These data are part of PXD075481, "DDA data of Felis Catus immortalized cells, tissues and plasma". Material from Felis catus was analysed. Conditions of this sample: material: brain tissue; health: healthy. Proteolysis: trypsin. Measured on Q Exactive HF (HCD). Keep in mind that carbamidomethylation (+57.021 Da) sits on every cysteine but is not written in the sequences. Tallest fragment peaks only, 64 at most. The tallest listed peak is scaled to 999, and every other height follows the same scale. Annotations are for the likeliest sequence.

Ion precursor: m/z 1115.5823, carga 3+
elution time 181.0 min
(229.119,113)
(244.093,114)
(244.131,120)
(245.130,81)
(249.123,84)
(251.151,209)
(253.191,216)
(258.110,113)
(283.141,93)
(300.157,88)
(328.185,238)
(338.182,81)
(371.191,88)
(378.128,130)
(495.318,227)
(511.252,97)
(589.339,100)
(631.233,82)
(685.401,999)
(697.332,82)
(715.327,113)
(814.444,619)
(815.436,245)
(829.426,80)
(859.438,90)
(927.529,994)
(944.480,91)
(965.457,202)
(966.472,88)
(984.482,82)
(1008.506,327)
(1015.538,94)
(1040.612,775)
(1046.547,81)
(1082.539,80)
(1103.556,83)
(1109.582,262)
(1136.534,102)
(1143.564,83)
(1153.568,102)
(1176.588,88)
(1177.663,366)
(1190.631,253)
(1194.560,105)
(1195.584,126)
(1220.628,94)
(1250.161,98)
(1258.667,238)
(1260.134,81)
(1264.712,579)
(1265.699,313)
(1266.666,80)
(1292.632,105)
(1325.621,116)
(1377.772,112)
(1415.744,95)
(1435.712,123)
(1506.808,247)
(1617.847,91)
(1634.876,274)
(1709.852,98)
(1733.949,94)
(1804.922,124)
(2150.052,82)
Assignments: y7 (685.401); y8 (814.444); y9 (927.529); y10 (1040.612); y11 (1177.663); y11^2 (589.339); y12 (1264.712); y13 (1377.772); y14 (1506.808); y15 (1634.876); y16 (1733.949); y23^2 (1258.667); y28^3 (1015.538); b3 (300.157); b7 (715.327); b9 (965.457); b11 (1194.560); b12 (1325.621); b16 (1709.852); y15-NH3 (1617.847); y23-NH3^2 (1250.161); b20-NH3 (2150.052); b21-H2O^2 (1143.564); parent-NH3^3 (1109.582); internal-ML (245.130); internal-LH (251.151); internal-QE (258.110); internal-ISH (338.182); internal-QEI (371.191)
Top hit: EGISQEALHTQMLTAVQEISHLIEPLASAAR selected as M+1
Confidence in the match: 80%
Next best: EGISQEALHTQMLTAVQ[+0.9840]EISHLIEPLASAAR 5%
From protein: Talin 1 (TLN1, A0ABI7X3Y4)
Precursor neutral mass: 3343.725 Da (M+1 peak)